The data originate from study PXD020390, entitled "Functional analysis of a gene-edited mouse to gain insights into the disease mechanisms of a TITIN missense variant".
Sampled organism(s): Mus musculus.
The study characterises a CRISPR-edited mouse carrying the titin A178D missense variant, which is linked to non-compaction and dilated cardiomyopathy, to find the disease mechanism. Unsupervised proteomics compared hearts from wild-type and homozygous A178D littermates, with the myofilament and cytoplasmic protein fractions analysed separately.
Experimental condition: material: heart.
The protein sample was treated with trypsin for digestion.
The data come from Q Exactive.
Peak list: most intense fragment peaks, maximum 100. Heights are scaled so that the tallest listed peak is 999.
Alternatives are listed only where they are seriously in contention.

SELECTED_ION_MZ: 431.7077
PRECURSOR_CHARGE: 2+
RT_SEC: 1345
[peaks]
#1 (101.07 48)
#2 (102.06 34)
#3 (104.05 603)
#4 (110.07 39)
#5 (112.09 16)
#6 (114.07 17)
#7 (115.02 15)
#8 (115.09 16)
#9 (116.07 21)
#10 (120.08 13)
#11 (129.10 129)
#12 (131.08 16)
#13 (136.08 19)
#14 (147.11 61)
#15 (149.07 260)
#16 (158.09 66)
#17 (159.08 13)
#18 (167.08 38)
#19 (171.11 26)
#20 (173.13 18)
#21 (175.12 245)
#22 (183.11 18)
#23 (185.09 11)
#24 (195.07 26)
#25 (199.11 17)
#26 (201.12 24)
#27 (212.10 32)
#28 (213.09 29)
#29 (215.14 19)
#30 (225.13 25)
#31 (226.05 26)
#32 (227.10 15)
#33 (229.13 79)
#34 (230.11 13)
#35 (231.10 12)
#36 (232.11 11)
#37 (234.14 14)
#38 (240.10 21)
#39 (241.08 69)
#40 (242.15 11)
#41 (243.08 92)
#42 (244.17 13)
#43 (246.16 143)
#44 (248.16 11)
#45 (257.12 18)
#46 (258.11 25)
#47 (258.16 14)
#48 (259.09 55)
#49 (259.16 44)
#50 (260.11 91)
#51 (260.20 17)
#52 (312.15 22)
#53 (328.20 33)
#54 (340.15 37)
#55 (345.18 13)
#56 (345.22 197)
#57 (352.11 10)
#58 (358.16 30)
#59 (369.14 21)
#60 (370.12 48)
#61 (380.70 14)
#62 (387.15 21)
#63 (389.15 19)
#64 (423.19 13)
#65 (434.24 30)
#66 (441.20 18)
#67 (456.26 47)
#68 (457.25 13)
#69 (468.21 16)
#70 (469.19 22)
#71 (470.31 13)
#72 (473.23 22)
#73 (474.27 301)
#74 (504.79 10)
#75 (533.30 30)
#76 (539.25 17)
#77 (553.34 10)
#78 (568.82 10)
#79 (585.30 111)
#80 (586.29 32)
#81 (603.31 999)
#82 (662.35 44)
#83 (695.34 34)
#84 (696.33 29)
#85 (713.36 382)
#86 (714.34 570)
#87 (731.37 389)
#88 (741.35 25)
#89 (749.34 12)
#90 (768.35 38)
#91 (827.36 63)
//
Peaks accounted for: y1 at 175.12, y2 at 246.16, y3 at 345.22, y4 at 474.27, y5 at 603.31, y6 at 731.37, b2 at 260.11, b3 at 389.15, y1-NH3 at 158.09, y2-NH3 at 229.13, y3-NH3 at 328.20, y4-H2O at 456.26, y5-H2O at 585.30, y6-H2O at 713.36, y6-NH3 at 714.34, b2-NH3 at 243.08, a2 at 232.11, int. VA at 171.11, int. QE-CO at 230.11, int. EE-CO at 231.10, int. QE-H2O at 240.10, int. EE-H2O at 241.08, int. QE at 258.11, int. EE at 259.09, int. QEE-H2O at 369.14, int. QEE at 387.15, imm(Q) at 101.07, imm(E) at 102.06, imm(M) at 104.05, imm(R-NH3) at 112.09
Suggested sequence: MQEEVAR, probability 0.99
Modifications: none; Chemical formula: C34H59N11O13S; Calculated mass: 861.4015 Da; Backbone bonds with an ion: 6 of 6; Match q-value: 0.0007; Protein: Plectin (Plec, Q9QXS1); Residues: 1542-1548; Taxon: Mus musculus